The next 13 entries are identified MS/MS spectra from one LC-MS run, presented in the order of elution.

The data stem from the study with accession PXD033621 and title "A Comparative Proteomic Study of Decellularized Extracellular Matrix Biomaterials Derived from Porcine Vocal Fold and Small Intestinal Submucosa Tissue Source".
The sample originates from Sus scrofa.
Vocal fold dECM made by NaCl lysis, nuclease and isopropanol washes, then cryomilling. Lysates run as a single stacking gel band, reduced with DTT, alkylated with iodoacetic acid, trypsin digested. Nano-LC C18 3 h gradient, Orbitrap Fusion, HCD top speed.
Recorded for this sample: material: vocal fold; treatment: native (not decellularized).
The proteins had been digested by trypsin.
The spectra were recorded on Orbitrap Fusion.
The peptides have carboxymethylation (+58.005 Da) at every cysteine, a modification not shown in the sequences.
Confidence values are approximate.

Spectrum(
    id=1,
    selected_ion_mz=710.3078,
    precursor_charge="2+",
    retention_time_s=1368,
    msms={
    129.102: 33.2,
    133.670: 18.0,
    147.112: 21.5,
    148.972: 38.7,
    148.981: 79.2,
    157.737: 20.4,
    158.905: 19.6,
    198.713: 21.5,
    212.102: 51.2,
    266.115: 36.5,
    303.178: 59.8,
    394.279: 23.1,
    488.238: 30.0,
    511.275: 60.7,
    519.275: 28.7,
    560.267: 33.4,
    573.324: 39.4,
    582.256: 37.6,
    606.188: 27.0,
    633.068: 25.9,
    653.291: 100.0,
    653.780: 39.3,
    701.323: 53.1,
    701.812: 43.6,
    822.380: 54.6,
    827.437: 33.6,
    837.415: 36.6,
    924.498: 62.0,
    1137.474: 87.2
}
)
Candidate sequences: {"NPASNDSCPSLEK": "90%"}
Share of listed intensity explained: 30%
Backbone bonds with an ion: 5 of 12
Peaks accounted for: y1-H2O = 129.102 | y1 = 147.112 | b2 = 212.102 | b3-NH3 = 266.115 | y5 = 573.324 | y12^2 = 653.291 | y10 = 1137.474

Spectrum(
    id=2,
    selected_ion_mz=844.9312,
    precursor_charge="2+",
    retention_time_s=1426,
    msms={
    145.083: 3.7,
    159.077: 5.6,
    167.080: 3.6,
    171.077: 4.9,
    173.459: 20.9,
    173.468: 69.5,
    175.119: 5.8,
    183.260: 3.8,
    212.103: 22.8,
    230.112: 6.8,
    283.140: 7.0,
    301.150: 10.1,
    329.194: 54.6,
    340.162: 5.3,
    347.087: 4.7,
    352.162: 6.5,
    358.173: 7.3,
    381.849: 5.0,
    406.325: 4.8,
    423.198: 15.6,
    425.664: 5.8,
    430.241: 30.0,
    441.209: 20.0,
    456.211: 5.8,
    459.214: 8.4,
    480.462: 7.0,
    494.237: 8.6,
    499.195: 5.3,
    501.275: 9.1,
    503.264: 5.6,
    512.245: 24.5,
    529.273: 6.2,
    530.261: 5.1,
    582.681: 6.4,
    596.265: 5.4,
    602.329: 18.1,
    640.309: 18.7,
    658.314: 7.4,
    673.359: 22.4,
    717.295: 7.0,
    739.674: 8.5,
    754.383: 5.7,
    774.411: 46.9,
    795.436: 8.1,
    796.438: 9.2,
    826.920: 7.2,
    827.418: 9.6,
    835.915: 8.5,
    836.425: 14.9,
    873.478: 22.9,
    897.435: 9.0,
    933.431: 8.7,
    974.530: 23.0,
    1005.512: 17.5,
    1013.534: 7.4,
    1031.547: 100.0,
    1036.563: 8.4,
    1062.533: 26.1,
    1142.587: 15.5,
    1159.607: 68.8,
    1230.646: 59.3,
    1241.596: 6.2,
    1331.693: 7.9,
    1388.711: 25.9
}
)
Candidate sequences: {"ASAAGTAQGTVTATATPGR": "99%"}
Share of listed intensity explained: 69%
Backbone bonds with an ion: 16 of 18
Peaks accounted for: b2 = 159.077 | y1 = 175.119 | b3-H2O = 212.103 | b3 = 230.112 | b4-H2O = 283.140 | b4 = 301.150 | y3 = 329.194 | b5-H2O = 340.162 | b5 = 358.173 | y4 = 430.241 | b6-H2O = 441.209 | b6 = 459.214 | y5 = 501.275 | b7-H2O = 512.245 | b7 = 530.261 | y6 = 602.329 | b8-H2O = 640.309 | b8 = 658.314 | y7 = 673.359 | y8 = 774.411 | precursor-H2O^2 = 835.915 | precursor-NH3^2 = 836.425 | y9 = 873.478 | b11-H2O = 897.435 | y10 = 974.530 | y11-H2O = 1013.534 | y11 = 1031.547 | y12-NH3 = 1142.587 | y12 = 1159.607 | y13 = 1230.646 | b15-H2O = 1241.596 | y14 = 1331.693 | y15 = 1388.711

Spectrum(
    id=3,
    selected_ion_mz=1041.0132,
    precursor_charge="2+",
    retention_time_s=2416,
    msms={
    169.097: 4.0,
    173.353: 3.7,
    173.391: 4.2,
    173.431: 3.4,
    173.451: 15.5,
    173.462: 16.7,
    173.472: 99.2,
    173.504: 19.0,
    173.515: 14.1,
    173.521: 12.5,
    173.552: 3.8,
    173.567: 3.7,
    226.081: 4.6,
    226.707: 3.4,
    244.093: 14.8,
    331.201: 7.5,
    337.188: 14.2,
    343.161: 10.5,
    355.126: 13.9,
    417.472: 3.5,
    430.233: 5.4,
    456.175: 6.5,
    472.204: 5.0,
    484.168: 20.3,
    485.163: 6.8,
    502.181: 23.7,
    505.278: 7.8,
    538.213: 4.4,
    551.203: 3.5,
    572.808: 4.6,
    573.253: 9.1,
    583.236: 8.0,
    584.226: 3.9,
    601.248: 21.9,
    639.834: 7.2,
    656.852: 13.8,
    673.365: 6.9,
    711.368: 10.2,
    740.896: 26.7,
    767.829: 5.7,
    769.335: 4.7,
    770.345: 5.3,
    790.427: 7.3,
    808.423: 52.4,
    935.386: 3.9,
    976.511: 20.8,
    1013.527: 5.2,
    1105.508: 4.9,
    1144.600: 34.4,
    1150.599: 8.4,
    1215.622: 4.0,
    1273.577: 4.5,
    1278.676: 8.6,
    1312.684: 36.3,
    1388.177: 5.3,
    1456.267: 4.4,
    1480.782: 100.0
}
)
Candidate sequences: {"EENEVPAPAPAPAPPPGEPSK": "85%", "other": "15%"}
Share of listed intensity explained: 62%
Backbone bonds with an ion: 9 of 20
Peaks accounted for: PA internal = 169.097 | EN-H2O internal = 226.081 | EN internal = 244.093 | y3 = 331.201 | PAPA internal = 337.188 | NEV internal = 343.161 | b3-H2O = 355.126 | ENEV internal = 472.204 | b4-H2O = 484.168 | b4 = 502.181 | PAPAPA internal = 505.278 | y12^2 = 572.808 | a5 = 573.253 | b5-H2O = 583.236 | b5-NH3 = 584.226 | b5 = 601.248 | y14^2 = 656.852 | y7 = 711.368 | y16^2 = 740.896 | b7 = 769.335 | y17^2 = 790.427 | y8 = 808.423 | y10 = 976.511 | b11 = 1105.508 | y12 = 1144.600 | y13 = 1215.622 | y14 = 1312.684 | y16 = 1480.782

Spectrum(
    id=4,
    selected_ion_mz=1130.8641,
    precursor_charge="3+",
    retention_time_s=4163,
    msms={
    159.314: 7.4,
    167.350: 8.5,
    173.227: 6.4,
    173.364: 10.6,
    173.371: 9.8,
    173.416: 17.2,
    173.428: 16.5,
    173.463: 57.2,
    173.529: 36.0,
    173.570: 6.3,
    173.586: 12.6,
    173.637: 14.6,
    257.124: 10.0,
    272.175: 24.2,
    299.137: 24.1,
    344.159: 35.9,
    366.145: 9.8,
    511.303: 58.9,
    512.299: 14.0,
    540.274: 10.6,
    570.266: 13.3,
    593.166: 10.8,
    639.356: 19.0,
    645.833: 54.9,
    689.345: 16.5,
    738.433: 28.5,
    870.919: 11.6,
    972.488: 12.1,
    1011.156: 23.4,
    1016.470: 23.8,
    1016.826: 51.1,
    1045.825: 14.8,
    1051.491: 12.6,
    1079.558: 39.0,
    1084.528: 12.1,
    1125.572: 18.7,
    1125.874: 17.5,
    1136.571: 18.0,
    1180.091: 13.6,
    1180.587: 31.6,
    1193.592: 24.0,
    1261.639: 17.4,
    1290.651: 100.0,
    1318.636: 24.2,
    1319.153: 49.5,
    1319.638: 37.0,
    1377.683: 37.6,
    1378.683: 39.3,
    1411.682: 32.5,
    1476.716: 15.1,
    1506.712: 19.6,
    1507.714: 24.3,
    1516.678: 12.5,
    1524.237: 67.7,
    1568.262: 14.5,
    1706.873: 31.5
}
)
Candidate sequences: {"AANSPEGQNYSSELHVSLESPGGPEDVQPAAPR": "90%"}
Share of listed intensity explained: 58%
Backbone bonds with an ion: 17 of 32
Peaks accounted for: b3 = 257.124 | y2 = 272.175 | NSP internal = 299.137 | b4 = 344.159 | y5 = 511.303 | y10^2 = 540.274 | b6 = 570.266 | y6 = 639.356 | y13^2 = 645.833 | y14^2 = 689.345 | y7 = 738.433 | y10 = 1079.558 | y21-NH3^2 = 1084.528 | y11 = 1136.571 | y23^2 = 1180.091 | y23^2 13C = 1180.587 | y12 = 1193.592 | y24^2 = 1261.639 | y13 = 1290.651 | y25^2 = 1318.636 | y14 = 1377.683 | y14 13C = 1378.683 | y15 = 1506.712 | y15 13C = 1507.714 | y29^2 = 1524.237 | y17 = 1706.873

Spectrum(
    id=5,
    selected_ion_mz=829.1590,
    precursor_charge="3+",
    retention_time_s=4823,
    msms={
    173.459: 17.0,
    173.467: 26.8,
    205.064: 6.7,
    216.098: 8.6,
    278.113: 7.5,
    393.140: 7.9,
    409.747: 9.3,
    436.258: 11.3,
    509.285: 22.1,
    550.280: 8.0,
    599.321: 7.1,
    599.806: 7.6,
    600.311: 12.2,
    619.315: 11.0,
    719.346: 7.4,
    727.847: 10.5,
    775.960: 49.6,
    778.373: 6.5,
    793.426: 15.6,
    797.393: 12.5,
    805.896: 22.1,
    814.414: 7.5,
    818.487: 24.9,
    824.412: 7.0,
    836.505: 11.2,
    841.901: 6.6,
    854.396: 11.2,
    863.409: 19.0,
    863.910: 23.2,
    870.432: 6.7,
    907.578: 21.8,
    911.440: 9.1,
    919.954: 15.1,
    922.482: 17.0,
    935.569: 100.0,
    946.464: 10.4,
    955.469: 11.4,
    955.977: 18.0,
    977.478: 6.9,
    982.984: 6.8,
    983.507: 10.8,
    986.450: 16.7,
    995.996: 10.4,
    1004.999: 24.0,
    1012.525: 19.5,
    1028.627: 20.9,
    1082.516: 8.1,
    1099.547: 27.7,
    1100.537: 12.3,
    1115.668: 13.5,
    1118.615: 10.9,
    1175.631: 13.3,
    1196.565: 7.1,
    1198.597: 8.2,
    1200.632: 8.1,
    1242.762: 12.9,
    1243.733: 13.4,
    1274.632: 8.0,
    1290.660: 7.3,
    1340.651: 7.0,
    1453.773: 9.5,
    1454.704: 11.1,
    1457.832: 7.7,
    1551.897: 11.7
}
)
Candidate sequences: {"RPIPISTAVPPIQSPLPVIPHQK": "90%"}
Share of listed intensity explained: 35%
Backbone bonds with an ion: 7 of 22
Peaks accounted for: y7^2 = 409.747 | PPIQ internal = 436.258 | y4 = 509.285 | y14^2 = 775.960 | y7 = 818.487 | b8 = 836.505 | a9 = 907.578 | b9 = 935.569 | y9 = 1028.627 | y10 = 1115.668 | b12 = 1242.762 | y11 = 1243.733 | b14 = 1457.832

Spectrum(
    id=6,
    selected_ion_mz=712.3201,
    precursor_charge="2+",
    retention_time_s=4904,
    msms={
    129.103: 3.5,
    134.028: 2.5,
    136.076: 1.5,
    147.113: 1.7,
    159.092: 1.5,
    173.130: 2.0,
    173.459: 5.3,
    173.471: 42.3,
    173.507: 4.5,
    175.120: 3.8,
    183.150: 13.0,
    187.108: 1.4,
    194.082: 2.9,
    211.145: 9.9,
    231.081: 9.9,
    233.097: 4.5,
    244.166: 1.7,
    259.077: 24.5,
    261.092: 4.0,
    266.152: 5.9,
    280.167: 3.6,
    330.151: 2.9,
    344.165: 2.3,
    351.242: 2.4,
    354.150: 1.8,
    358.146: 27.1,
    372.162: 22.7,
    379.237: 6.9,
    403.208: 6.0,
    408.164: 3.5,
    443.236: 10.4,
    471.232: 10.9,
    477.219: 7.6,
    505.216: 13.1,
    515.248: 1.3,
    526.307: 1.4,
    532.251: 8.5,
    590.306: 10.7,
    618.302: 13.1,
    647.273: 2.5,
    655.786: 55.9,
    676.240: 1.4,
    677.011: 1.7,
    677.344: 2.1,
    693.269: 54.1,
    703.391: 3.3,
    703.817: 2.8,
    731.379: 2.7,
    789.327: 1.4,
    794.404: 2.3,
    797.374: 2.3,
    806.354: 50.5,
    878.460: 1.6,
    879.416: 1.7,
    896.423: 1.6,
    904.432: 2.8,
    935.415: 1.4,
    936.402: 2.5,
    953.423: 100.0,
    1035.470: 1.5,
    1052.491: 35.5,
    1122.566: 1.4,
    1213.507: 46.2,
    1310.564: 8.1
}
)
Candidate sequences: {"LPCVFICENNR": "99%"}
Share of listed intensity explained: 84%
Backbone bonds with an ion: 9 of 10
Peaks accounted for: y1 = 175.120 | a2 = 183.150 | b2 = 211.145 | PC-CO internal = 231.081 | CV-CO internal = 233.097 | PC internal = 259.077 | CV internal = 261.092 | a3 = 344.165 | b3-H2O = 354.150 | PCV internal = 358.146 | b3 = 372.162 | y3 = 403.208 | CVF internal = 408.164 | a4 = 443.236 | b4 = 471.232 | y7^2 = 477.219 | PCVF internal = 505.216 | y4 = 532.251 | a5 = 590.306 | b5 = 618.302 | y10-NH3^2 = 647.273 | y10^2 = 655.786 | y5-NH3 = 676.240 | y5 = 693.269 | a6 = 703.391 | precursor-NH3^2 = 703.817 | b6 = 731.379 | y6-NH3 = 789.327 | y6 = 806.354 | y7-H2O = 935.415 | y7-NH3 = 936.402 | y7 = 953.423 | y8-NH3 = 1035.470 | y8 = 1052.491 | y9 = 1213.507 | y10 = 1310.564

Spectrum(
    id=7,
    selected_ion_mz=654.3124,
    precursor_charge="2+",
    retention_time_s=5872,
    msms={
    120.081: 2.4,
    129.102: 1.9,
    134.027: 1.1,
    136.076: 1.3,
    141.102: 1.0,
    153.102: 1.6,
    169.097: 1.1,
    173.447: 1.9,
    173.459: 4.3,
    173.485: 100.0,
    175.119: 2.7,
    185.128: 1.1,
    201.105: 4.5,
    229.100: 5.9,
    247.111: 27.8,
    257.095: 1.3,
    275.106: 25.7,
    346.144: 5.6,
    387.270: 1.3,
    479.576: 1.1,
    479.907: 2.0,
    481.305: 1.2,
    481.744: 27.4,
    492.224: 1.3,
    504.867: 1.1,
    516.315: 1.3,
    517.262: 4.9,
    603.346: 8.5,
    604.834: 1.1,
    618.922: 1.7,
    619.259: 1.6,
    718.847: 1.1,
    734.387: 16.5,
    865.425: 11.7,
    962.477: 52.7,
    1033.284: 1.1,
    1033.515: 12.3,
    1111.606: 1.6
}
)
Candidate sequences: {"CLAPMMSEVLR": "99%"}
Share of listed intensity explained: 63%
Backbone bonds with an ion: 8 of 10
Peaks accounted for: a1 = 134.027 | AP-CO internal = 141.102 | AP internal = 169.097 | y1 = 175.119 | LA internal = 185.128 | PM-CO internal = 201.105 | PM internal = 229.100 | a2 = 247.111 | b2-H2O = 257.095 | b2 = 275.106 | b3 = 346.144 | y3 = 387.270 | y8^2 = 481.744 | y4 = 516.315 | y9^2 = 517.262 | y5 = 603.346 | y6 = 734.387 | y7 = 865.425 | y8 = 962.477 | y9 = 1033.515

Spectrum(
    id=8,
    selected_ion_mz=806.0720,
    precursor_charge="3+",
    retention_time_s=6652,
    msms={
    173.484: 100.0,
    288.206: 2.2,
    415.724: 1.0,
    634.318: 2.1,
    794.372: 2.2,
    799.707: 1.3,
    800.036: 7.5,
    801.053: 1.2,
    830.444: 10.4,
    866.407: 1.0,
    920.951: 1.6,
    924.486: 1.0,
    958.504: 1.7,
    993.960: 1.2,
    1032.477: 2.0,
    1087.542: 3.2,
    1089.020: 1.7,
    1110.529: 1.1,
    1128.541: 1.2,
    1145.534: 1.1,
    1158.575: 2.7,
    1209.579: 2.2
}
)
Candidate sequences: {"EVNENFAIDLIAEQPVSEVGSR": "90%"}
Share of listed intensity explained: 17%
Backbone bonds with an ion: 7 of 21
Organism: Sus scrofa
Peaks accounted for: y8^2 = 415.724 | y6 = 634.318 | y8 = 830.444 | y9 = 958.504 | b9 = 1032.477 | y10 = 1087.542 | b10-NH3 = 1128.541 | b10 = 1145.534 | y11 = 1158.575

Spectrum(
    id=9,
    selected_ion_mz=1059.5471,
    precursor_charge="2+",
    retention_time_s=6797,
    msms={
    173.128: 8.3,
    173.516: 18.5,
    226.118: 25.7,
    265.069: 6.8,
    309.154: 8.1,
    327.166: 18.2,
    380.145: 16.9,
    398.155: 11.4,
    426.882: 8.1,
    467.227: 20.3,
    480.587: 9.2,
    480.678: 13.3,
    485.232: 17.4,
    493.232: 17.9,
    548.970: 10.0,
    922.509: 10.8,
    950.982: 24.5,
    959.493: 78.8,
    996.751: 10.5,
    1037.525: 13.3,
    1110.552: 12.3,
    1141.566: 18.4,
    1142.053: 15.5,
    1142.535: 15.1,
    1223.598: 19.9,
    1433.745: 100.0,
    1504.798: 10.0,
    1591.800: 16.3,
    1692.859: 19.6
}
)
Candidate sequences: {"TVPQTSAPIWDESASFLIR": "90%"}
Share of listed intensity explained: 61%
Backbone bonds with an ion: 8 of 18
Peaks accounted for: a2 = 173.128 | PQ internal = 226.118 | PQT-H2O internal = 309.154 | PQT internal = 327.166 | y8 = 922.509 | y17-NH3^2 = 950.982 | y17^2 = 959.493 | y9 = 1037.525 | y10 = 1223.598 | y12 = 1433.745 | y13 = 1504.798 | y14 = 1591.800 | y15 = 1692.859

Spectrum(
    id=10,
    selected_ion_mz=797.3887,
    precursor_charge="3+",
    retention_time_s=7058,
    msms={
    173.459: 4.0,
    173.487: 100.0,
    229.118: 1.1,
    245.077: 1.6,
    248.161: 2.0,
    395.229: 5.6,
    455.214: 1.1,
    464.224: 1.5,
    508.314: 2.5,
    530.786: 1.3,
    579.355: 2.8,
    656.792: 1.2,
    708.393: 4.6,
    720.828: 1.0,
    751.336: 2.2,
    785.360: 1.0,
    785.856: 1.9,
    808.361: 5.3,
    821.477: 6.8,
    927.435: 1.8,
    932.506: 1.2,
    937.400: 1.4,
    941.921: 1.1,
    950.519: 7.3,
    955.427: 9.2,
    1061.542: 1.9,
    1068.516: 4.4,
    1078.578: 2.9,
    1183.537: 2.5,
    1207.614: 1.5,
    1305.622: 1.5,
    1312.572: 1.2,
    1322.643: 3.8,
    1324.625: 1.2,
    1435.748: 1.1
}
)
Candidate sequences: {"LHDVNGDGFLDEQELEALFTK": "99%"}
Share of listed intensity explained: 43%
Backbone bonds with an ion: 13 of 20
Peaks accounted for: LD internal = 229.118 | DE internal = 245.077 | y2 = 248.161 | y3 = 395.229 | y4 = 508.314 | y9-H2O^2 = 530.786 | y5 = 579.355 | b12^2 = 656.792 | y6 = 708.393 | b13^2 = 720.828 | b7 = 751.336 | b14^2 = 785.360 | b8 = 808.361 | y7 = 821.477 | a9 = 927.435 | y8-H2O = 932.506 | b9-H2O = 937.400 | b17^2 = 941.921 | y8 = 950.519 | b9 = 955.427 | y9-NH3 = 1061.542 | b10 = 1068.516 | y9 = 1078.578 | b11 = 1183.537 | y10 = 1207.614 | y11-NH3 = 1305.622 | b12 = 1312.572 | y11 = 1322.643 | y12 = 1435.748

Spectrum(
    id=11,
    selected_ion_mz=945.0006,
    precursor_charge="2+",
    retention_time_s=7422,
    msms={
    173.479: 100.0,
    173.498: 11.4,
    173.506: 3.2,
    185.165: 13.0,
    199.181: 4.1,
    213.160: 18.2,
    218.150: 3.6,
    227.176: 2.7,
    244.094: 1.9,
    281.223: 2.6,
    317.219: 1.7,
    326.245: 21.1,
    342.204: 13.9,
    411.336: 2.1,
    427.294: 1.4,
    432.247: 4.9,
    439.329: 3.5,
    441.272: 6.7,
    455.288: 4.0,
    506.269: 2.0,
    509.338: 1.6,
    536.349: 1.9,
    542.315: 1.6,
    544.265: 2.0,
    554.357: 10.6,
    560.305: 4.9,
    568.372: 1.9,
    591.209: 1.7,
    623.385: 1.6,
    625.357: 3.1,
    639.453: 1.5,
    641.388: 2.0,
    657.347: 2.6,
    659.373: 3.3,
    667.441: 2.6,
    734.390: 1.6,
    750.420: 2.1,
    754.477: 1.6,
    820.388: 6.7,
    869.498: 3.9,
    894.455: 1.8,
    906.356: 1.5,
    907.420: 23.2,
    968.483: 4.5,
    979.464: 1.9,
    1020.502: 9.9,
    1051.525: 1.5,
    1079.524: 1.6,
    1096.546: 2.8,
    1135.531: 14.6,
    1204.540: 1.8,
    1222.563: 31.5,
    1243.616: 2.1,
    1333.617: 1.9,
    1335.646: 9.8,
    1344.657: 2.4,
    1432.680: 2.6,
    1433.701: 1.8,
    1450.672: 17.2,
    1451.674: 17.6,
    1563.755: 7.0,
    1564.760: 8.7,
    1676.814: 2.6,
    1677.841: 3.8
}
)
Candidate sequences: {"LVLLDLSDISCVQDVAK": "99%"}
Share of listed intensity explained: 61%
Backbone bonds with an ion: 14 of 16
Peaks accounted for: a2 = 185.165 | LL-CO internal = 199.181 | b2 = 213.160 | y2 = 218.150 | LL internal = 227.176 | QD internal = 244.094 | y3 = 317.219 | b3 = 326.245 | LLD internal = 342.204 | a4 = 411.336 | y4 = 432.247 | b4 = 439.329 | VLLD internal = 441.272 | LLDL internal = 455.288 | b5-H2O = 536.349 | b5 = 554.357 | y5 = 560.305 | y6 = 659.373 | b6 = 667.441 | b7 = 754.477 | y7 = 820.388 | b8 = 869.498 | y8 = 907.420 | y9 = 1020.502 | y10 = 1135.531 | y11 = 1222.563 | y12 = 1335.646 | y13 = 1450.672 | y13 13C = 1451.674 | y14 = 1563.755 | y14 13C = 1564.760

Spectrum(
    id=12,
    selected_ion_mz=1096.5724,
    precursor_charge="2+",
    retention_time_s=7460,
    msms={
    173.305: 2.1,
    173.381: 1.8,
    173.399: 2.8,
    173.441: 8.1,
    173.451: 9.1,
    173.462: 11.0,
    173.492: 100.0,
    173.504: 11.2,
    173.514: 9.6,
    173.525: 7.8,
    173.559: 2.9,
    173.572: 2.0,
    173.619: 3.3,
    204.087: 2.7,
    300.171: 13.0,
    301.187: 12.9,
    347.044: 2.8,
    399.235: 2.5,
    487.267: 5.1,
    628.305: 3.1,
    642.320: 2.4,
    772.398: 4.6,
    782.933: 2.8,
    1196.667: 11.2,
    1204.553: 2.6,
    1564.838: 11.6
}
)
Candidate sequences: {"IWVNDPDGVTPLIGEVWPGK": "90%"}
Share of listed intensity explained: 26%
Backbone bonds with an ion: 7 of 19
Peaks accounted for: b2 = 300.171 | y3 = 301.187 | b3 = 399.235 | y4 = 487.267 | b5 = 628.305 | y7 = 772.398 | y11 = 1196.667 | y15 = 1564.838

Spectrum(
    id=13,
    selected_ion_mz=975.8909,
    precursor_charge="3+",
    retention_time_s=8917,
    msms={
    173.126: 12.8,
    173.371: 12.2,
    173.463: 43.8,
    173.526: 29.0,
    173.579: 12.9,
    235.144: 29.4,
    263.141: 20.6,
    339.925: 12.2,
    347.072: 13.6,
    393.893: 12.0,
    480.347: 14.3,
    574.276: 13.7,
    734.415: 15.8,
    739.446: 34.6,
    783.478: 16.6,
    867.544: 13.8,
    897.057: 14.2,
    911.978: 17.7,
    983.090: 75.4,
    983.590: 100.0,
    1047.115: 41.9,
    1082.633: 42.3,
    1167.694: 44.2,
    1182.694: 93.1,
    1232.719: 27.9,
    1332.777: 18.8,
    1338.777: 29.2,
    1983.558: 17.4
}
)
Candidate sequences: {"YVSLEGLAQPVAVFLGVPFAKPPLGSLR": "90%"}
Share of listed intensity explained: 65%
Backbone bonds with an ion: 9 of 27
Peaks accounted for: a2 = 235.144 | b2 = 263.141 | b5-H2O = 574.276 | y7 = 739.446 | y8 = 867.544 | y19^2 = 983.090 | y19^2 13C = 983.590 | y20^2 = 1047.115 | y21^2 = 1082.633 | y23^2 = 1167.694 | y11 = 1182.694 | y13 = 1338.777